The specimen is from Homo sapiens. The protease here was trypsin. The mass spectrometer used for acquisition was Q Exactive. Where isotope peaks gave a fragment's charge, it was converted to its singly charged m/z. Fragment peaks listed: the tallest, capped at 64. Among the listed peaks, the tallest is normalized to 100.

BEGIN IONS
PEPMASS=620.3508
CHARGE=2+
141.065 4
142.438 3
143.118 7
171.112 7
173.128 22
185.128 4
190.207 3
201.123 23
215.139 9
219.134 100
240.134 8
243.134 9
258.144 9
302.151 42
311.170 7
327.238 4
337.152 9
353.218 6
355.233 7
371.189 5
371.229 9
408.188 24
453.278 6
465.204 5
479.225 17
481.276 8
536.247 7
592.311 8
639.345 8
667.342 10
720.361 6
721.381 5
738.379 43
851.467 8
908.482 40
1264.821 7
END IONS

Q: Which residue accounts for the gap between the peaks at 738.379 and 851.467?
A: That is a gap of 113.088, so it matches leucine or isoleucine (L/I) (residue mass 113.084).

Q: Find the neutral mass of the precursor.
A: That works out to 1238.687 Da: (m/z − 1.00728) × 2.

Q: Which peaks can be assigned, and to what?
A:
ion	m/z
y2 +SL	219.134
b2 +LE	243.134
b3 +Q	371.189
b7	667.342
b8 +A	738.379
b9 +I	851.467
b10 +G	908.482
y2-18	201.123
y4-18	371.229
b8-18	720.361
a2	215.139
a7	639.345
IG-28 internal	143.118
IG internal	171.112
AI internal	185.128
PAA internal	240.134
GLS internal	258.144
PAAA internal	311.170
AIGL internal	355.233
PAAAIG internal	481.276

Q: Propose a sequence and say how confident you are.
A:
1. LEQGPAAAIGLSL (prob. 0.99)

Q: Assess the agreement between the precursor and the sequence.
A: Calculation gives m/z 620.3508, hence an error of 0.0 ppm.

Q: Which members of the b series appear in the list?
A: b2, b3, b7, b8, b9 and b10.

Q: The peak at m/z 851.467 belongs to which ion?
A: m/z 851.467: b9, the first 9 residues (LEQGPAAAI), charge 1+.